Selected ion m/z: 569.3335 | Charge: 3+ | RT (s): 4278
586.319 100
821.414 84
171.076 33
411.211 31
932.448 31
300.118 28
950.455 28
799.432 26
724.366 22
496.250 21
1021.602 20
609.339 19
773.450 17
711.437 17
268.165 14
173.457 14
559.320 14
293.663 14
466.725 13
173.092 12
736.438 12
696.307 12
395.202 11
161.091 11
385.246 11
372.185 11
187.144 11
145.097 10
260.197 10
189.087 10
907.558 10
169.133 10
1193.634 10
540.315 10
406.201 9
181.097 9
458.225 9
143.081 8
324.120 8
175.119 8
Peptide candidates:
#1 ATLVKPTPVNVPVS(fo)QK - very low, 35%
Observed mass: 1704.979 Da
Ions assigned:
145.097	a2
173.092	b2
268.165	b3-H2O
293.663	y5 2+
372.185	y3-H2O
385.246	b4
586.319	y5
711.437	b7
799.432	y7
907.558	b9
1021.602	b10

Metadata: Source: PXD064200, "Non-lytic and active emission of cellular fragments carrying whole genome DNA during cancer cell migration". Species of origin: Mus musculus. The study characterises large non-lytic cellular fragments, termed motile vesicles (MoVes), released by migrating cancer cells, and asks whether they carry genomic DNA and distinct proteins. Vesicle proteins isolated from the conditioned medium of mouse 4T1 breast cancer cells were profiled by LC-MS/MS. Only one run is deposited here, so no comparisons are supported. EV proteins from 200 ml conditioned medium; 20 µg in-gel stacking, DTT reduction, alkylation, trypsin; C18 nanoLC 3 h gradient; Orbitrap Fusion DDA, MS1 120k, HCD 15k, top speed. Digestion was done with trypsin. Instrument used: Orbitrap Fusion.